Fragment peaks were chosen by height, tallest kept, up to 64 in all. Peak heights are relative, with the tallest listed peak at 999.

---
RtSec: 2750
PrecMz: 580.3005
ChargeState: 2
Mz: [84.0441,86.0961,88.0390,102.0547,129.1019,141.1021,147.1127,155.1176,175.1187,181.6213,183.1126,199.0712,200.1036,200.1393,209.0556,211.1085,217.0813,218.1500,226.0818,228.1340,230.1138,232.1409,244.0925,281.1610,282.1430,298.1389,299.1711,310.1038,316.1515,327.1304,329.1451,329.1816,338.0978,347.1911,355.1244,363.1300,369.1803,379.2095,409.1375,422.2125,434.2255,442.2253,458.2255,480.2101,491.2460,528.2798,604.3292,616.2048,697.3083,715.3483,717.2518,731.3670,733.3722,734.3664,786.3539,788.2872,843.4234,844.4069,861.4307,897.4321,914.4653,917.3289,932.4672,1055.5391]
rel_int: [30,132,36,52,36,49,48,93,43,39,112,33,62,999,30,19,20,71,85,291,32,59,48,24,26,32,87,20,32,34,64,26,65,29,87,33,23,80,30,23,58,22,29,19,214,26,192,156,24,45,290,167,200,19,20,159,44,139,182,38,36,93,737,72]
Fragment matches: 84.04 imm. E-H2O, 86.10 imm. L/I, 102.05 imm. E, 129.10 y1-H2O, 147.11 y1, 199.07 internal-SE-H2O, 200.10 internal-AQ, 200.14 a2, 211.11 b2-NH3, 217.08 internal-SE, 218.15 y2, 228.13 b2, 281.16 b3-H2O, 282.14 b3-NH3, 299.17 b3, 329.15 internal-AQE, 329.18 y3-H2O, 347.19 y3, 422.21 y8-H2O++, 434.23 y4, 458.23 y9-NH3++, 491.25 y5, 604.33 y6, 733.37 y7, 843.42 y8-H2O, 844.41 y8-NH3, 861.43 y8, 914.47 y9-H2O, 932.47 y9
Interpretation: NIAQEIGSEAK - very high
Mods: none
Chemical formula: C48H82N14O19
Calculated monoisotopic mass: 1158.5881 Da
Error: -1.4 ppm
Bonds covered: 9 of 10
Precursor neutral mass: 1158.586 Da
Residues the ladder does not order: N1-I2

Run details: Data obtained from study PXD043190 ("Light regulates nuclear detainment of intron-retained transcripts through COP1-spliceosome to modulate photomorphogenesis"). This one is from Arabidopsis thaliana. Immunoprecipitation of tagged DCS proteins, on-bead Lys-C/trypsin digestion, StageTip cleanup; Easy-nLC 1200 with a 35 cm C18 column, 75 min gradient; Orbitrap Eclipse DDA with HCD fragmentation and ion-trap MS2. The protease used was trypsin. MS/MS fragmentation: HCD.